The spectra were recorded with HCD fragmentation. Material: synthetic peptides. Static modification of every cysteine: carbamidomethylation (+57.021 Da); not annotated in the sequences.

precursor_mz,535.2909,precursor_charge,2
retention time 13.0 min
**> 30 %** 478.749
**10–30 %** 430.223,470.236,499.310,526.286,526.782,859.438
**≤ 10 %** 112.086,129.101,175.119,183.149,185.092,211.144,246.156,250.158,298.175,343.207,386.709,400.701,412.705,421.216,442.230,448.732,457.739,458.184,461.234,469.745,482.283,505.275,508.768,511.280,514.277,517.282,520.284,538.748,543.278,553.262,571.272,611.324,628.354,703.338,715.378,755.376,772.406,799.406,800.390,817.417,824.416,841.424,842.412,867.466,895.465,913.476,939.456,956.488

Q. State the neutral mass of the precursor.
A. It is 1068.567 Da, since (m/z − 1.00728) × 2 gives that value.

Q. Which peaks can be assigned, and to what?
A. y1 175.12; y2 246.16; y4 499.31; y5 628.35; y6 715.38; y7 772.41; y7++ 386.71; y8 859.44; y8++ 430.22; y9 956.49; y9++ 478.75; b2 211.14; b3 298.18; b5 442.23; b6 571.27; b9 895.47; y4-NH3 482.28; y5-NH3 611.32; y7-NH3 755.38; y8-H2O 841.42; y8-NH3 842.41; y8-H2O++ 421.22; y9-NH3 939.46; y9-H2O++ 469.75; y9-NH3++ 470.24; b6-H2O 553.26; a2 183.15; a6 543.28; a9 867.47; parent-H2O++ 526.29; parent-NH3++ 526.78; internal PS 185.09; internal PSGSE 458.18; imm R-NH3 112.09

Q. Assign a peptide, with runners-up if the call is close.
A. LPSGSEPRAR, 99%

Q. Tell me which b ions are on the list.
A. b2, b3, b5, b6 and b9.

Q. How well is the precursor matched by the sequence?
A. Theory gives m/z 535.2911; the error is then -0.3 ppm.